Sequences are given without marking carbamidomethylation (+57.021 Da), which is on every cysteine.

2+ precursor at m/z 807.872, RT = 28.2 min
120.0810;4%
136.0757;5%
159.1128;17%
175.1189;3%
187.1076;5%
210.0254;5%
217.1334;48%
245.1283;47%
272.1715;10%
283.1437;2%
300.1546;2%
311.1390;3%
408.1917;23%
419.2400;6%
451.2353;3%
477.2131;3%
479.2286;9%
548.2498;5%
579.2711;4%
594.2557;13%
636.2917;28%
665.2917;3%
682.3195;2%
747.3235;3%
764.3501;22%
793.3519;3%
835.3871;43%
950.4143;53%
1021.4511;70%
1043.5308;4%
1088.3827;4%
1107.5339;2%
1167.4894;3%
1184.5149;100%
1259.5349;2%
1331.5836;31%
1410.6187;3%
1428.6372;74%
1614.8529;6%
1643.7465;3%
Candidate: SVPFYADAQGCFPR, probability 99%
PTMs: only the fixed ones | Elemental formula: C73H103N19O21S | Calculated monoisotopic mass: 1613.7297 Da | Intensity explained: 93% | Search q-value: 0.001 | Residues the ladder does not order: S1-V2
Peak assignments:
120.0810;4% "imm(F)"
136.0757;5% "imm(Y)"
159.1128;17% "a2"
175.1189;3% "y1"
187.1076;5% "b2"
210.0254;5% "?"
217.1334;48% "internal-PF-CO"
245.1283;47% "internal-PF"
272.1715;10% "y2"
283.1437;2% "internal-FY-CO"
300.1546;2% "?"
311.1390;3% "internal-FY"
408.1917;23% "internal-PFY"
419.2400;6% "y3"
451.2353;3% "?"
477.2131;3% "?"
479.2286;9% "internal-PFYA"
548.2498;5% "?"
579.2711;4% "y4"
594.2557;13% "internal-PFYAD"
636.2917;28% "y5"
665.2917;3% "internal-PFYADA"
682.3195;2% "?"
747.3235;3% "y6-NH3"
764.3501;22% "y6"
793.3519;3% "?"
835.3871;43% "y7"
950.4143;53% "y8"
1021.4511;70% "y9"
1043.5308;4% "?"
1088.3827;4% "?"
1107.5339;2% "?"
1167.4894;3% "y10-NH3"
1184.5149;100% "y10"
1259.5349;2% "?"
1331.5836;31% "y11"
1410.6187;3% "y12-H2O"
1428.6372;74% "y12"
1614.8529;6% "?"
1643.7465;3% "?"

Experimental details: Biological source: Acanthamoeba castellanii str. Neff. Experimental condition: strain: Neff; material: purified mature cyst walls. Peptides were generated by digestion with trypsin.